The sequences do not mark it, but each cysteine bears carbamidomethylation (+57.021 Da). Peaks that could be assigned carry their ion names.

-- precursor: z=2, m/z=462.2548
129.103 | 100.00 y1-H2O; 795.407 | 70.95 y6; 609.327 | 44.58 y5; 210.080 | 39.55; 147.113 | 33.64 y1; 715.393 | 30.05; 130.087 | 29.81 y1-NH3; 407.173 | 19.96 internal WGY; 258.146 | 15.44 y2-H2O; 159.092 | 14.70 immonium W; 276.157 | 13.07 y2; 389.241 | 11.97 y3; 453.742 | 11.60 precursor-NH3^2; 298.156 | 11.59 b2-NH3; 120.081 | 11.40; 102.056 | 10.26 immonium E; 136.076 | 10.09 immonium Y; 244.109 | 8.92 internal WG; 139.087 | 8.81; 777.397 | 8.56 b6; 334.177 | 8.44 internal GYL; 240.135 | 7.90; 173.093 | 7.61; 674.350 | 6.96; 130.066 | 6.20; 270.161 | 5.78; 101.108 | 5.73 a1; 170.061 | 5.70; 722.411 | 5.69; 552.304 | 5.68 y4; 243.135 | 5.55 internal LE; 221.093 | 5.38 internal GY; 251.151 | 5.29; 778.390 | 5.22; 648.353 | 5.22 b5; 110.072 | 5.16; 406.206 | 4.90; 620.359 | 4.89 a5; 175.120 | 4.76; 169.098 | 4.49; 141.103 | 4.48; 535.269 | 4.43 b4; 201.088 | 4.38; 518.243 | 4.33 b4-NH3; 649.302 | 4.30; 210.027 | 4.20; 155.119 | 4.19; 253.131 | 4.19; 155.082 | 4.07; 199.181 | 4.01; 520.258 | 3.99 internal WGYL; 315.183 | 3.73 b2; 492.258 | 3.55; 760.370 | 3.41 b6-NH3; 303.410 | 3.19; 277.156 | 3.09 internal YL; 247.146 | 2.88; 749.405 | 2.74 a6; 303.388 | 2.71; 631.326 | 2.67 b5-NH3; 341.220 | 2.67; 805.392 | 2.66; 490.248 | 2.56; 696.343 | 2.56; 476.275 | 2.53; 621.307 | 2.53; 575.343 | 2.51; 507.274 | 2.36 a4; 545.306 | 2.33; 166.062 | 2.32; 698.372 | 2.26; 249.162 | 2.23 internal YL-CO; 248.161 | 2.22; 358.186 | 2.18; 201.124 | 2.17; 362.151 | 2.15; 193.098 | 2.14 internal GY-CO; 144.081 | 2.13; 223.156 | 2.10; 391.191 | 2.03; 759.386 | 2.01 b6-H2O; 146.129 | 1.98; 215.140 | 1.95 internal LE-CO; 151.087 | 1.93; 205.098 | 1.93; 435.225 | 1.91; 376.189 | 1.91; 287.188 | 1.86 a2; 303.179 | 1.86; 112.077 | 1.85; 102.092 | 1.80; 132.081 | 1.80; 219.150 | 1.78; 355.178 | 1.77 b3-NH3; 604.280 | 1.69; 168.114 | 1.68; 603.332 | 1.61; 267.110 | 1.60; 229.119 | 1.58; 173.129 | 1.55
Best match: KWGYLEK - 0.99
PTMs: none | Molecular formula: C45H66N10O11 | Calculated monoisotopic mass: 922.4913 Da | Intensity explained: 64% | Bond coverage: 6 of 6 | Protein: Ornithine aminotransferase, mitochondrial (Oat, Q9VW26) | Location: 149-155 | Protein's organism: Drosophila melanogaster | Neutral mass: 922.495 Da | Residues whose order the peaks leave open: none

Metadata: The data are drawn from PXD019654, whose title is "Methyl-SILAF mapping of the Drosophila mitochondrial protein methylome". Sample: Drosophila melanogaster. Proteins were cut into peptides with trypsin. The fragmentation method was HCD.